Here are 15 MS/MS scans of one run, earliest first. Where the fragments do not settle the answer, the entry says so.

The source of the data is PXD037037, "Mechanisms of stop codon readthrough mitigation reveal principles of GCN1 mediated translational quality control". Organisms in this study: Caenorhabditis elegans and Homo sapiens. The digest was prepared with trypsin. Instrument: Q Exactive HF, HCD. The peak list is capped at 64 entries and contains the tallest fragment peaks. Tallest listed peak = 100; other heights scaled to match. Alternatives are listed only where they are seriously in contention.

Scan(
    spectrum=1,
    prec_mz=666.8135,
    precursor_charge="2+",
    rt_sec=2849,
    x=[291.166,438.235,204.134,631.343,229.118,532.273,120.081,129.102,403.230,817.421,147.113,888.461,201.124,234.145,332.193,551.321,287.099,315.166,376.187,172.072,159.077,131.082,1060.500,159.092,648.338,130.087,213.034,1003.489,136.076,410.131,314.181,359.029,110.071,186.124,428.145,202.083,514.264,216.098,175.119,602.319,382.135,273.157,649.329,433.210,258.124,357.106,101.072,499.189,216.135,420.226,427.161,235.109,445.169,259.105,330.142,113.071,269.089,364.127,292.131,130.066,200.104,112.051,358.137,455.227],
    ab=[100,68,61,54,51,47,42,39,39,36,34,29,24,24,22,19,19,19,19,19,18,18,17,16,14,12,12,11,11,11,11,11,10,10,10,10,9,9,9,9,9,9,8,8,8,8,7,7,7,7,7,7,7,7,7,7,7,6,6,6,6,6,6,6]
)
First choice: ASNGDAWVEAQGK, probability 99%
Mass error: +1.4 ppm | Matched intensity: 59% | Observed mass: 1331.612 Da
Labelled peaks: 101.072 Imm-Q | 129.102 y(1)-H2O+ | 130.087 y(1)-NH3+ | 131.082 a(2)+ | 147.113 y(1)+ | 159.077 b(2)+ | 159.092 Imm-W | 172.072 int(NG) | 186.124 y(2)-H2O+ | 200.104 int(AQ) | 201.124 int(VE-CO) | 202.083 int(SN) | 204.134 y(2)+ | 229.118 int(VE) | 258.124 int(AW) | 259.105 int(SNG) | 287.099 int(NGD) | 314.181 y(3)-H2O+ | 315.166 y(3)-NH3+ | 330.142 b(4)+ | 332.193 y(3)+ | 358.137 int(NGDA) | 403.230 y(4)+ | 427.161 b(5)-H2O+ | 428.145 b(5)-NH3+ | 445.169 b(5)+ | 514.264 y(5)-H2O+ | 532.273 y(5)+ | 631.343 y(6)+ | 817.421 y(7)+ | 888.461 y(8)+ | 1003.489 y(9)+ | 1060.500 y(10)+

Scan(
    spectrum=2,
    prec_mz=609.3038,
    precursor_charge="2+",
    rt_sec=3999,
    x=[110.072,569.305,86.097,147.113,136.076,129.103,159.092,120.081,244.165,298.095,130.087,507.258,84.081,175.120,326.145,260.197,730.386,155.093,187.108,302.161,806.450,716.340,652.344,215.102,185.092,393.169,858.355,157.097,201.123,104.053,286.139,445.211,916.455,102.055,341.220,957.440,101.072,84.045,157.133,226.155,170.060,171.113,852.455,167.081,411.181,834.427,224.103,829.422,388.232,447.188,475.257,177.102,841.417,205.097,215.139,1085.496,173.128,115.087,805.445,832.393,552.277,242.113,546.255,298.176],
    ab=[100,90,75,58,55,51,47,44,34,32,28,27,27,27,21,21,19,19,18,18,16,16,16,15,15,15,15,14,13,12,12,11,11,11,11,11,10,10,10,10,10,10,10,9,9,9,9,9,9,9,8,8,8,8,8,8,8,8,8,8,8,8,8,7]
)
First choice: FGPSLM(+15.99)PGGNPK, probability 99%
Mass error: +1.6 ppm | Matched intensity: 48% | Observed mass: 1216.593 Da
Labelled peaks: 84.081 Imm-K-NH3 | 86.097 Imm-L/I | 104.053 Imm-M | 120.081 Imm-F | 129.103 y(1)-H2O+ | 130.087 y(1)-NH3+ | 147.113 y(1)+ | 177.102 a(2)+ | 205.097 b(2)+ | 224.103 int(GPS-H2O) | 226.155 y(2)-H2O+ | 242.113 int(GPS) | 244.165 y(2)+ | 298.176 int(PSL) | 326.145 int(PGGN) | 445.211 int(PSLM(+15.99)) | 475.257 y(10)-CH4SO++ | 507.258 y(10)++ | 552.277 y(6)-NH3+ | 569.305 y(6)+ | 652.344 y(7)-CH4SO+ | 716.340 y(7)+ | 829.422 y(8)+ | 852.455 y(9)-CH4SO+ | 916.455 y(9)+

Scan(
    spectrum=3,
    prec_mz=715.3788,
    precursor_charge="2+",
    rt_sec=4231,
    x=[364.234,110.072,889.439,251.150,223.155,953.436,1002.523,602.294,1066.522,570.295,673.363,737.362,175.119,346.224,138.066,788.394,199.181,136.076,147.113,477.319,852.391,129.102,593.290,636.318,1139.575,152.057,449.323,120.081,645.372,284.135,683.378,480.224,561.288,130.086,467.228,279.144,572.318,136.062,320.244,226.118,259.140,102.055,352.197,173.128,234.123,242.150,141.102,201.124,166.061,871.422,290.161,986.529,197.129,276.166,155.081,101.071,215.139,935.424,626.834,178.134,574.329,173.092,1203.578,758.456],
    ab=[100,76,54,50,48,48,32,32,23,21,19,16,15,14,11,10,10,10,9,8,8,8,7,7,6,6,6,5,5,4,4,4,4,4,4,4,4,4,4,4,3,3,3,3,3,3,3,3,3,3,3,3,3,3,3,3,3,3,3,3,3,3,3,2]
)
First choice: LLHITDTGVGM(+15.99)TR, probability 99%
Mass error: +2.5 ppm | Matched intensity: 83% | Observed mass: 1428.743 Da
Labelled peaks: 110.072 Imm-H | 175.119 y(1)+ | 197.129 int(IT-H2O) | 199.181 a(2)+ | 215.139 int(IT) | 223.155 int(LH-CO) | 251.150 int(LH) | 259.140 y(2)-NH3+ | 276.166 y(2)+ | 346.224 b(3)-H2O+ | 352.197 int(HIT) | 364.234 b(3)+ | 449.323 a(4)+ | 467.228 int(HITD) | 477.319 b(4)+ | 480.224 y(4)+ | 570.295 y(11)-CH4SO++ | 572.318 y(6)-CH4SO+ | 593.290 y(11)-H2O++ | 602.294 y(11)++ | 636.318 y(6)+ | 673.363 y(7)-CH4SO+ | 683.378 parent-CH4SO++ | 737.362 y(7)+ | 788.394 y(8)-CH4SO+ | 852.391 y(8)+ | 889.439 y(9)-CH4SO+ | 935.424 y(9)-H2O+ | 953.436 y(9)+ | 1002.523 y(10)-CH4SO+ | 1066.522 y(10)+ | 1139.575 y(11)-CH4SO+ | 1203.578 y(11)+

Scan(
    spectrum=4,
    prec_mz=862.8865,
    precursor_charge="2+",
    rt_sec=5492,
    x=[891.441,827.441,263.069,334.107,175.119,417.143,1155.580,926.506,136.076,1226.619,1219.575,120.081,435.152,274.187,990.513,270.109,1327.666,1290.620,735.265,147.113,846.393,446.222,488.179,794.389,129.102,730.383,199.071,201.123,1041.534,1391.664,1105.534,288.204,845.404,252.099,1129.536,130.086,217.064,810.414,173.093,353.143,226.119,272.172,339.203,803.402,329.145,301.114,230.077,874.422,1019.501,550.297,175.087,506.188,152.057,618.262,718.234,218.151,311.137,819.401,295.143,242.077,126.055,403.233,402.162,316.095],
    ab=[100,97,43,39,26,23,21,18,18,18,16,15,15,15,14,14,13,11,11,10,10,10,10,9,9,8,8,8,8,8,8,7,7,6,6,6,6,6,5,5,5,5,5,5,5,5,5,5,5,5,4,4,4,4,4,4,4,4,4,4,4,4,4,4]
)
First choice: M(+15.99)DATANDVPPM(+15.99)FEVR, probability 99%
Mass error: +2.3 ppm | Matched intensity: 80% | Observed mass: 1723.758 Da
Labelled peaks: 120.081 Imm-F | 173.093 int(AT) | 175.119 y(1)+ | 199.071 b(2)-CH4SO+ | 230.077 int(ND) | 263.069 b(2)+ | 270.109 b(3)-CH4SO+ | 274.187 y(2)+ | 301.114 int(AND) | 316.095 b(3)-H2O+ | 329.145 int(NDV) | 334.107 b(3)+ | 402.162 int(TAND) | 403.233 y(3)+ | 417.143 b(4)-H2O+ | 435.152 b(4)+ | 446.222 y(7)++ | 488.179 b(5)-H2O+ | 506.188 b(5)+ | 550.297 y(4)+ | 618.262 int(PPM(+15.99)FE) | 718.234 b(7)-NH3+ | 730.383 y(6)-CH4SO+ | 735.265 b(7)+ | 794.389 y(6)+ | 827.441 y(7)-CH4SO+ | 874.422 y(7)-NH3+ | 891.441 y(7)+ | 926.506 y(8)-CH4SO+ | 990.513 y(8)+ | 1041.534 y(9)-CH4SO+ | 1105.534 y(9)+ | 1155.580 y(10)-CH4SO+ | 1219.575 y(10)+ | 1226.619 y(11)-CH4SO+ | 1290.620 y(11)+ | 1327.666 y(12)-CH4SO+ | 1391.664 y(12)+

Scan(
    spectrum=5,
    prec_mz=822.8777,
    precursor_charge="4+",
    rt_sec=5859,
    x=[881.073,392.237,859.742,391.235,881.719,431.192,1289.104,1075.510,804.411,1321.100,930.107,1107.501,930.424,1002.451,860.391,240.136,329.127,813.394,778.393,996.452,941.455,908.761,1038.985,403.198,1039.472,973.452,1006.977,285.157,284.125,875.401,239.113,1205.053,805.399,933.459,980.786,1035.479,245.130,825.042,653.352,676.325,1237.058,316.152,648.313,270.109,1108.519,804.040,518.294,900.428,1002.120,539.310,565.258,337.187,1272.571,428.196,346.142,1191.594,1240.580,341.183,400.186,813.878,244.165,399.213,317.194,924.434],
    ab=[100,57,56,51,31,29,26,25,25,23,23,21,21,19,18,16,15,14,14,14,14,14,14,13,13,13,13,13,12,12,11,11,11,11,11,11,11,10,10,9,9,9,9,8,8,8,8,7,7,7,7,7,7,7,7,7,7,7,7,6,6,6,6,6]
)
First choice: ANVDTFPAC(+57.02)VHMM(+15.99)SNEREHLSSEALEAAR, probability 80%; or ANVDTFPAC(+57.02)VHM(+15.99)MSNEREHLSSEALEAAR, probability 10%
Too few site-determining ions to place the modification firmly.
Observed mass: 3287.482 Da
Labelled peaks (top candidate): 285.157 b(3)+ | 316.152 int(VDT) | 317.194 y(3)+ | 329.127 int(PAC(+57.02)) | 400.186 b(4)+ | 428.196 int(PAC(+57.02)V) | 565.258 int(PAC(+57.02)VH) | 648.313 y(12)-NH3++ | 825.042 y(21)+++ | 881.073 y(23)+++ | 930.107 y(24)+++ | 933.459 y(9)+ | 941.455 y(17)-CH4SO++ | 973.452 y(17)++ | 1002.120 y(26)+++ | 1002.451 y(26)+++ iso1 | 1006.977 y(18)-CH4SO++ | 1038.985 y(18)++ | 1075.510 y(19)-CH4SO++ | 1107.501 y(19)++ | 1205.053 y(21)-CH4SO++ | 1237.058 y(21)++ | 1240.580 y(22)-CH4SO++ | 1272.571 y(22)++ | 1289.104 y(23)-CH4SO++ | 1321.100 y(23)++

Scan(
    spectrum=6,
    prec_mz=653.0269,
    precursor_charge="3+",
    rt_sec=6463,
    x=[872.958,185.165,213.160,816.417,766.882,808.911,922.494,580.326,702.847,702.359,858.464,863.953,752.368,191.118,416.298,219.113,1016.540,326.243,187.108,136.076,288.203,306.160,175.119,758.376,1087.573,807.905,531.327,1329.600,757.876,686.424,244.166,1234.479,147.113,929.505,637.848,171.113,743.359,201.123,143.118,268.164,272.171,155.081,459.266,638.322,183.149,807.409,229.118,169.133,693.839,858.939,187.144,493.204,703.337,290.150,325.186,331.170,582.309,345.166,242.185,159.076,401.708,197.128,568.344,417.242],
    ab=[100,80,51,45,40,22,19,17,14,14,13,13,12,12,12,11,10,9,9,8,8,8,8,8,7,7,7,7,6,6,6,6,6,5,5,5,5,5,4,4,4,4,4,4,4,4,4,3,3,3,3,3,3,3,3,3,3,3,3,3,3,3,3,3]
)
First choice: IVLVEEDLERTEDRLK, probability 99%
Mass error: +3.1 ppm | Matched intensity: 64% | Observed mass: 1956.059 Da
Labelled peaks: 147.113 y(1)+ | 185.165 a(2)+ | 201.123 int(VE-CO) | 213.160 b(2)+ | 229.118 int(VE) | 242.185 y(2)-H2O+ | 326.243 b(3)+ | 416.298 y(3)+ | 459.266 y(7)++ | 531.327 y(4)+ | 580.326 y(9)++ | 582.309 y(14)+++ | 693.839 y(11)-NH3++ | 702.359 y(11)++ | 757.876 y(12)-H2O++ | 758.376 y(12)-NH3++ | 766.882 y(12)++ | 807.409 y(13)-H2O++ | 807.905 y(13)-NH3++ | 816.417 y(13)++ | 863.953 y(14)-H2O++ | 872.958 y(14)++ | 922.494 y(15)++
Another precursor seems to contribute: AFASAGDGLVELR, 2+, precursor 653.35. Ions: 175.119 y(1)+ | 219.113 b(2)+ | 288.203 y(2)+ | 290.150 b(3)+ | 686.424 y(6)+ | 858.464 y(8)+ | 929.505 y(9)+ | 1016.540 y(10)+ | 1087.573 y(11)+

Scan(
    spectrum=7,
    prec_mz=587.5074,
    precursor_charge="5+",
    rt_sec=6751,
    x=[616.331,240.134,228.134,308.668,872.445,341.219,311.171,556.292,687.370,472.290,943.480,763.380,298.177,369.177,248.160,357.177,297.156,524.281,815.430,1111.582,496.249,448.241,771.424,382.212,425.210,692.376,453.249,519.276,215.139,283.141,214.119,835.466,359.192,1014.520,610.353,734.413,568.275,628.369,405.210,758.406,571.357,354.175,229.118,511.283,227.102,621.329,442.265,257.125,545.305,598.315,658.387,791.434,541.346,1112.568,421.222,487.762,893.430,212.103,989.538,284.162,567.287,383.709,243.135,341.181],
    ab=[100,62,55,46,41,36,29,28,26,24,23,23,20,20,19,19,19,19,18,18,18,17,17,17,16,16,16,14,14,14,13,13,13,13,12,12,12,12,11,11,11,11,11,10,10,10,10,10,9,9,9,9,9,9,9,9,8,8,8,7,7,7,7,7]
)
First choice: NLITSVSSGAGSGPAPAAAAAAPAAGGAAPAAETK, probability 90%
Mass error: +3.9 ppm | Matched intensity: 63% | Observed mass: 2932.501 Da
Labelled peaks: 214.119 int(AAA) | 215.139 int(IT) | 228.134 b(2)+ | 240.134 int(APA) | 248.160 y(2)+ | 257.125 int(AAGG) | 297.156 int(PAAG) | 308.668 y(6)++ | 311.171 int(APAA) | 341.219 b(3)+ | 354.175 int(PAAGG) | 359.192 y(3)-H2O+ | 369.177 int(PAAE) | 442.265 b(4)+ | 448.241 y(4)+ | 453.249 int(PAAAAA) | 511.283 b(5)-H2O+ | 519.276 y(5)+ | 556.292 y(13)++ | 598.315 y(6)-H2O+ | 610.353 b(6)-H2O+ | 616.331 y(6)+ | 628.369 b(6)+ | 687.370 y(7)+ | 758.406 y(8)+ | 815.430 y(9)+ | 872.445 y(10)+ | 943.480 y(11)+ | 1014.520 y(12)+ | 1111.582 y(13)+

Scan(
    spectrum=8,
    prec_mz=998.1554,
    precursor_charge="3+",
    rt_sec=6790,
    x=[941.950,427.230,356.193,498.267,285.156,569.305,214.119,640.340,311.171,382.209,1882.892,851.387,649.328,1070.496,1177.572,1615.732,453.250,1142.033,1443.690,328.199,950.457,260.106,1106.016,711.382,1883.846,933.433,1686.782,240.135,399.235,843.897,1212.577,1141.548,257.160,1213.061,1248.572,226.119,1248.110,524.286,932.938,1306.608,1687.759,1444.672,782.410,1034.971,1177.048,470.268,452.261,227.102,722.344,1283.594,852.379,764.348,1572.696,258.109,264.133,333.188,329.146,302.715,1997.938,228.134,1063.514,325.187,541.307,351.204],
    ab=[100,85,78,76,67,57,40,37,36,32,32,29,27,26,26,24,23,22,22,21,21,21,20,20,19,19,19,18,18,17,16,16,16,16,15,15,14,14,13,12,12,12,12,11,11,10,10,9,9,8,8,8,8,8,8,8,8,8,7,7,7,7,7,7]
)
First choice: AAAAAAAAAAAAAADPVAGDHENIVSDSTQASR, probability 99%
Mass error: +5.4 ppm | Matched intensity: 75% | Observed mass: 2991.444 Da
Labelled peaks: 214.119 b(3)+ | 228.134 int(NI) | 257.160 a(4)+ | 258.109 int(AAD) | 285.156 b(4)+ | 325.187 int(PVAG) | 328.199 a(5)+ | 329.146 int(AAAD) | 333.188 y(3)+ | 356.193 b(5)+ | 399.235 a(6)+ | 427.230 b(6)+ | 498.267 b(7)+ | 541.307 a(8)+ | 569.305 b(8)+ | 640.340 b(9)+ | 649.328 y(6)+ | 711.382 b(10)+ | 722.344 y(13)++ | 764.348 y(7)+ | 782.410 b(11)+ | 851.387 y(8)+ | 932.938 y(18)-H2O++ | 933.433 y(9)-NH3+ | 941.950 y(18)++ | 950.457 y(9)+ | 1034.971 y(20)++ | 1070.496 y(21)++ | 1106.016 y(22)++ | 1141.548 y(23)++ | 1177.048 y(24)++ | 1177.572 y(11)+ | 1212.577 y(25)++ | 1248.110 y(26)++ | 1283.594 y(27)++ | 1306.608 y(12)+ | 1443.690 y(13)+ | 1615.732 y(15)+ | 1686.782 y(16)+ | 1882.892 y(18)+ | 1997.938 y(19)+

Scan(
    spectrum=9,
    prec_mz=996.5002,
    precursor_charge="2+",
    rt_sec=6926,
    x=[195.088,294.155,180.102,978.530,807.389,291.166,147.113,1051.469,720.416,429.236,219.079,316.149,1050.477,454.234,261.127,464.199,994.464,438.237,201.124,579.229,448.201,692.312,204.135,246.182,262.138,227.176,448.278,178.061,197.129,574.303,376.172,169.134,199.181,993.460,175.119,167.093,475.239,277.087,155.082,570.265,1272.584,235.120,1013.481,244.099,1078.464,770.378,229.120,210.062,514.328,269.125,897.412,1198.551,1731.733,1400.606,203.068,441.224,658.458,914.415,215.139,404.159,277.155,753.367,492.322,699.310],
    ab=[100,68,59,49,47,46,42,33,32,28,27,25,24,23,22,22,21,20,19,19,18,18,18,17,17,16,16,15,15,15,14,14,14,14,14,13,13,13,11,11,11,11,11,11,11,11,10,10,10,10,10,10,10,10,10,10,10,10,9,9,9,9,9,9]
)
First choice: GHVFEESQVTGTPMFVVK, probability 99%
Mass error: +1.8 ppm | Matched intensity: 30% | Observed mass: 1990.986 Da
Labelled peaks: 147.113 y(1)+ | 167.093 a(2)+ | 195.088 b(2)+ | 246.182 y(2)+ | 294.155 b(3)+ | 376.172 int(PMF) | 441.224 b(4)+ | 475.239 int(PMFV) | 492.322 y(4)+ | 570.265 b(5)+ | 574.303 int(PMFVV) | 699.310 b(6)+ | 720.416 y(6)+ | 914.415 b(8)+ | 1013.481 b(9)+ | 1272.584 b(12)+
Another precursor seems to contribute: LM(+15.99)ESDNSFGPGFLDSDDK, 2+, precursor 995.43. Ions: 261.127 b(2)+ | 262.138 y(2)+ | 464.199 y(4)+ | 579.229 y(5)+ | 692.312 y(6)+ | 993.460 y(9)+ | 1050.477 y(10)+

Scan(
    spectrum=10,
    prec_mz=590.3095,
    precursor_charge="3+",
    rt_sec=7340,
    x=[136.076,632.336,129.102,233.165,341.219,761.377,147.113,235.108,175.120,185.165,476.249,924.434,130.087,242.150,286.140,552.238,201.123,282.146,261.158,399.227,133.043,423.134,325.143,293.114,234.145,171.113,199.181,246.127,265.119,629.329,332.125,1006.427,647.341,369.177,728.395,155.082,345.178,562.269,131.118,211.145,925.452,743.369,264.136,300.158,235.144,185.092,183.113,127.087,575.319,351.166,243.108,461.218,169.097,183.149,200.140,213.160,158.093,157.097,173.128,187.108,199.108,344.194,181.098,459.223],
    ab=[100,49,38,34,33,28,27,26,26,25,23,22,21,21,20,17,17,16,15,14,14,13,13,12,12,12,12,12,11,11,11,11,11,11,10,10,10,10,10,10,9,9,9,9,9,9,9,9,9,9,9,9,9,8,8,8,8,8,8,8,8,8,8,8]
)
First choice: FLSPTTVVYEGVNQSK, probability 99%
Mass error: +1.3 ppm | Matched intensity: 61% | Observed mass: 1767.907 Da
Labelled peaks: 129.102 y(1)-H2O+ | 130.087 y(1)-NH3+ | 136.076 Imm-Y | 147.113 y(1)+ | 157.097 int(GV) | 171.113 int(PT-CO) | 173.128 int(LS-CO) | 181.098 int(PT-H2O) | 183.113 int(LS-H2O) | 185.092 int(SP) | 199.108 int(PT) | 201.123 int(LS) | 233.165 a(2)+ | 234.145 y(2)+ | 243.108 int(NQ) | 261.158 b(2)+ | 265.119 int(YE-CO) | 282.146 int(PTT-H2O) | 286.140 int(SPT) | 293.114 int(YE) | 300.158 int(PTT) | 344.194 y(3)-H2O+ | 345.178 y(3)-NH3+ | 399.227 int(LSPT) | 459.223 y(4)-NH3+ | 476.249 y(4)+ | 575.319 y(5)+ | 629.329 b(6)-H2O+ | 632.336 y(6)+ | 647.341 b(6)+ | 728.395 b(7)-H2O+ | 743.369 y(7)-H2O+ | 761.377 y(7)+ | 924.434 y(8)+

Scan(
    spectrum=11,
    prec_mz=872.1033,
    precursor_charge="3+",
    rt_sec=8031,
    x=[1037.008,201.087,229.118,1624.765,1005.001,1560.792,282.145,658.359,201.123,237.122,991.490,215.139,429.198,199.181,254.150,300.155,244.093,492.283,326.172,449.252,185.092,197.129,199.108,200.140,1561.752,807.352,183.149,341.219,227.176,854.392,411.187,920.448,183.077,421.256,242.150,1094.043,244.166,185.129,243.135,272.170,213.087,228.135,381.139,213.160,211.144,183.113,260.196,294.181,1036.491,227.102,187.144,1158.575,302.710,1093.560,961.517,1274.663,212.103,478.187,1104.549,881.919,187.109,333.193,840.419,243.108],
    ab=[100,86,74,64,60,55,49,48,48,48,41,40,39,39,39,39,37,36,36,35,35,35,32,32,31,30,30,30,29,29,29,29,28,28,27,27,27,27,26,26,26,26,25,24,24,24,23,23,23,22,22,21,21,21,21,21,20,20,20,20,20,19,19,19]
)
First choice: EAVELPLTHPEYYEEM(+15.99)GIRPPK, probability 90%
Mass error: +3.7 ppm | Matched intensity: 26% | Observed mass: 2613.288 Da
Labelled peaks: 183.077 b(2)-H2O+ | 201.087 b(2)+ | 244.166 y(2)+ | 282.145 b(3)-H2O+ | 300.155 b(3)+ | 341.219 y(3)+ | 411.187 b(4)-H2O+ | 429.198 b(4)+ | 449.252 int(PLTH) | 1037.008 y(17)++ | 1093.560 y(18)++ | 1624.765 y(13)+

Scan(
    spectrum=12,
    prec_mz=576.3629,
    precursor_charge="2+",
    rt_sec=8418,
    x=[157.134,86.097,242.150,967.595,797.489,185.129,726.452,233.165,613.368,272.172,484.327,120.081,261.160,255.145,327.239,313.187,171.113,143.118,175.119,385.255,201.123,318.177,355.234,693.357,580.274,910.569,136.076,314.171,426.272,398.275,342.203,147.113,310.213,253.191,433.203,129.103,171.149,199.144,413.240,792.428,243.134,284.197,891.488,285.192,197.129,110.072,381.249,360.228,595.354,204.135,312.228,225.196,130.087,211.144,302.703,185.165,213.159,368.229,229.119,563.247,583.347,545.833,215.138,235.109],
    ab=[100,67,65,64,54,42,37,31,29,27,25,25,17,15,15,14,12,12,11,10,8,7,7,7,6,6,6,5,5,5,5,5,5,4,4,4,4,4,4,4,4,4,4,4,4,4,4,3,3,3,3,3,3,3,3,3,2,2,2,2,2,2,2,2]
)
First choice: AIGLALEVIPR, probability 99%
Mass error: +3.3 ppm | Matched intensity: 78% | Observed mass: 1150.711 Da
Labelled peaks: 86.097 Imm-L/I | 143.118 int(IG-CO) | 157.134 a(2)+ | 171.113 int(IG) | 175.119 y(1)+ | 185.129 b(2)+ | 185.165 int(VI-CO) | 201.123 int(EV-CO) | 211.144 int(IP) | 213.159 int(VI) | 215.138 int(LE-CO) | 229.119 int(EV) | 242.150 b(3)+ | 243.134 int(LE) | 255.145 y(2)-NH3+ | 272.172 y(2)+ | 284.197 int(IGL) | 310.213 int(VIP) | 314.171 int(ALE) | 327.239 a(4)+ | 342.203 int(LEV) | 355.234 b(4)+ | 368.229 y(3)-NH3+ | 385.255 y(3)+ | 398.275 a(5)+ | 413.240 int(ALEV) | 426.272 b(5)+ | 484.327 y(4)+ | 595.354 y(5)-H2O+ | 613.368 y(5)+ | 726.452 y(6)+ | 797.489 y(7)+ | 910.569 y(8)+ | 967.595 y(9)+

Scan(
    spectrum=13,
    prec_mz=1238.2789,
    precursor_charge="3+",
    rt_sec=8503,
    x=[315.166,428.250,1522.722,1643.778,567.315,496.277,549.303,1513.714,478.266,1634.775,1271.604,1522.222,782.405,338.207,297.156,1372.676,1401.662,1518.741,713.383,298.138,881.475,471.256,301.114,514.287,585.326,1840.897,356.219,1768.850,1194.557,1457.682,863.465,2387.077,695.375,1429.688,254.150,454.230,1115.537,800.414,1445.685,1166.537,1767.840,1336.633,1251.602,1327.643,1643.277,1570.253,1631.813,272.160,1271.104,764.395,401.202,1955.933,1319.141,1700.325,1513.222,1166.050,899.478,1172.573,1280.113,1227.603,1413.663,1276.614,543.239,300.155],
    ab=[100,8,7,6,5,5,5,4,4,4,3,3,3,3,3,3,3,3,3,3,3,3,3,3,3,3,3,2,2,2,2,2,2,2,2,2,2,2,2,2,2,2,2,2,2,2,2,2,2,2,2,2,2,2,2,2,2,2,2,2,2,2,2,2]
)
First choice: EILGTAQSVGC(+57.02)TIDGQHPHDIIESIANGEIEIPAQ, probability 90%
Mass error: +2.7 ppm | Matched intensity: 79% | Observed mass: 3711.815 Da
Labelled peaks: 254.150 int(LGT-H2O) | 272.160 int(LGT) | 297.156 y(3)-H2O+ | 298.138 y(3)-NH3+ | 300.155 int(GEI) | 301.114 int(DGQ) | 315.166 y(3)+ | 338.207 b(3)-H2O+ | 356.219 b(3)+ | 401.202 int(ESIA) | 428.250 y(4)+ | 496.277 b(5)-H2O+ | 514.287 b(5)+ | 567.315 b(6)-H2O+ | 585.326 b(6)+ | 695.375 b(7)-H2O+ | 713.383 b(7)+ | 782.405 b(8)-H2O+ | 800.414 b(8)+ | 881.475 b(9)-H2O+ | 899.478 b(9)+ | 1115.537 b(21)++ | 1227.603 b(23)-H2O++ | 1271.104 b(24)-H2O++ | 1271.604 b(24)-NH3++ | 1280.113 b(24)++ | 1327.643 b(25)-H2O++ | 1336.633 b(25)++ | 1445.685 b(14)+ | 1457.682 b(28)++ | 1513.222 b(29)-H2O++ | 1513.714 b(29)-NH3++ | 1522.222 b(29)++ | 1522.722 b(29)++ iso1 | 1570.253 b(30)-NH3++ | 1634.775 b(31)-NH3++ | 1643.277 b(31)++ | 1643.778 b(31)++ iso1 | 1767.840 b(17)+ | 1768.850 b(17)+ iso1

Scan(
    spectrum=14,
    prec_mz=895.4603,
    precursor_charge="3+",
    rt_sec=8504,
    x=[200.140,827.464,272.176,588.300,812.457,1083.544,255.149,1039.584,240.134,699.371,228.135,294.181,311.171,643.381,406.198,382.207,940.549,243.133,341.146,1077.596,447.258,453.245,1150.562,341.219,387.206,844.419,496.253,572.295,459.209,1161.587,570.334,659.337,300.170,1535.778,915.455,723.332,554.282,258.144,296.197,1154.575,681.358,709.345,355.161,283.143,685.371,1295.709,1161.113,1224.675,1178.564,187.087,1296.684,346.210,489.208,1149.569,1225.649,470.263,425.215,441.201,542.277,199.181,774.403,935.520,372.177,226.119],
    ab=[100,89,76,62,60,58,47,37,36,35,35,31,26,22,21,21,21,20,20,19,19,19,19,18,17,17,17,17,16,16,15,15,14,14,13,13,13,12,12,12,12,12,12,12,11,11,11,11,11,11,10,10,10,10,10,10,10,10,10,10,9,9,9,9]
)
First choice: WLPAGDTM(+15.99)LQM(+15.99)IAFHLPSPVTAQK, probability 90%
Mass error: +3.3 ppm | Matched intensity: 25% | Observed mass: 2683.359 Da
Labelled peaks: 226.119 int(PAG) | 258.144 y(2)-NH3+ | 272.176 a(2)+ | 300.170 b(2)+ | 341.146 int(PAGD) | 346.210 y(3)+ | 447.258 y(4)+ | 643.381 y(6)+ | 827.464 y(8)+ | 940.549 y(9)+ | 1077.596 y(10)+ | 1161.587 b(21)-NH3++ | 1224.675 y(11)+ | 1295.709 y(12)+

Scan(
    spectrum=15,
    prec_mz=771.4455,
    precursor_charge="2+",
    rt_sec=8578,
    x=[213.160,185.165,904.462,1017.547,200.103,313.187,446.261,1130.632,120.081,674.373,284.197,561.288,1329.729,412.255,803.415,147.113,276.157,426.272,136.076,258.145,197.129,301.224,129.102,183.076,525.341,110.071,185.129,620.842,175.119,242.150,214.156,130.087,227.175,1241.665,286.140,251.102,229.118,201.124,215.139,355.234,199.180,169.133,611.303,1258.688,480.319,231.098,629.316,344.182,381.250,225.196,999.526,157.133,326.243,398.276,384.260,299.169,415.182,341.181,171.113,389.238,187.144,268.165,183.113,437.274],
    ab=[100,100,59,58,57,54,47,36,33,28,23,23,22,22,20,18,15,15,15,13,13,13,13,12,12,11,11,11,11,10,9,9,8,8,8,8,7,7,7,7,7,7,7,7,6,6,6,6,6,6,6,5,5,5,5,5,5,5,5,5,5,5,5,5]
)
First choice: VLAQLLTELDGLEK, probability 99%
Mass error: +3.4 ppm | Matched intensity: 83% | Observed mass: 1540.876 Da
Labelled peaks: 129.102 y(1)-H2O+ | 130.087 y(1)-NH3+ | 147.113 y(1)+ | 157.133 int(LA-CO) | 171.113 int(GL) | 185.129 int(LA) | 185.165 a(2)+ | 187.144 int(LT-CO) | 197.129 int(LT-H2O) | 199.180 int(LL-CO) | 200.103 int(AQ) | 201.124 int(LD-CO) | 213.160 b(2)+ | 214.156 int(QL-CO) | 215.139 int(LT) | 227.175 int(LL) | 229.118 int(LD) | 231.098 int(TE) | 242.150 int(QL) | 258.145 y(2)-H2O+ | 276.157 y(2)+ | 284.197 b(3)+ | 286.140 int(LDG) | 313.187 int(LAQ) | 344.182 int(LTE) | 355.234 int(QLL) | 384.260 a(4)+ | 389.238 y(3)+ | 412.255 b(4)+ | 415.182 int(ELDG) | 426.272 int(LAQL) | 446.261 y(4)+ | 525.341 b(5)+ | 561.288 y(5)+ | 620.842 y(11)-H2O++ | 674.373 y(6)+ | 803.415 y(7)+ | 904.462 y(8)+ | 1017.547 y(9)+ | 1130.632 y(10)+ | 1241.665 y(11)-NH3+ | 1258.688 y(11)+ | 1329.729 y(12)+